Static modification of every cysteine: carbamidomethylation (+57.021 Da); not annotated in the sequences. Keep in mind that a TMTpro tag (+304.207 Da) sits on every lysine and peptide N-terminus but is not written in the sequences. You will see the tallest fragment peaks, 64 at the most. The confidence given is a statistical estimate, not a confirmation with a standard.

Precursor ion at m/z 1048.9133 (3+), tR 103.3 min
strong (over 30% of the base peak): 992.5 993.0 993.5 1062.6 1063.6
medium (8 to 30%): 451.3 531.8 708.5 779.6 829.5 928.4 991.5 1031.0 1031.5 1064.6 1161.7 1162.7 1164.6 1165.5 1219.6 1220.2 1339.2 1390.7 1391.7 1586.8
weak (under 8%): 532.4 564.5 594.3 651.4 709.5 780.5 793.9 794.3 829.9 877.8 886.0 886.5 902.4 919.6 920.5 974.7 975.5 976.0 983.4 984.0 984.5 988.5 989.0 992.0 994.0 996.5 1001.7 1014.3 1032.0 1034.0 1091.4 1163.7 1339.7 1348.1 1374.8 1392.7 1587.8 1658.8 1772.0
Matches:
* AVGDDTGPFPEPVALNVVPWAGSLK | high
Formula: C133[13C]14H228N30[15N]4O41
Monoisotopic mass: 3143.7152 Da
Bond coverage: 13 of 24
Protein: Aspartate-semialdehyde dehydrogenase (asd, A0A291QCR7)
Location: 193-217
Neutral mass: 3143.718 Da
Residues whose order the peaks leave open: A1-G3, D4-G7, P8-F9, P10-E11, P12-V13, A14-L15, N16-V17, P19-W20
Peak annotations: 993.0 -> b17++; 1062.6 -> y7+; 1063.6 -> y7+ M+1; 1161.7 -> y8+; 1164.6 -> b9+; 708.5 -> y4+; 1390.7 -> b11+; 1162.7 -> y8+ M+1; 1165.5 -> b9+ M+1; 451.3 -> y1+; 531.8 -> y7++; 1391.7 -> b11+ M+1; 1219.6 -> b21++; 991.5 -> y16++; 779.6 -> y5+; 1339.2 -> b24-H2O++ or b24-NH3++; 1586.8 -> b13+; 829.5 -> y13++ or b14++; 532.4 -> b3+; 1587.8 -> b13+ M+1; 920.5 -> b7+; 564.5 -> y2+; 886.0 -> b15++; 709.5 -> y4+ M+1; 1374.8 -> y10+; 902.4 -> b7-H2O+; 651.4 -> y3+; 793.9 -> b13++; 780.5 -> y5+ M+1

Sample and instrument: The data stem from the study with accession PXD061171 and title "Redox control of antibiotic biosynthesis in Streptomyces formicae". The sample was obtained from Streptomyces formicae. Experimental condition: material: whole-cell biomass; medium: SFM agar; time: 5 days growth. The peptides result from digestion with trypsin. These are CID spectra acquired on Orbitrap Eclipse. Fragments were measured at unit resolution, so match them within 0.5 m/z.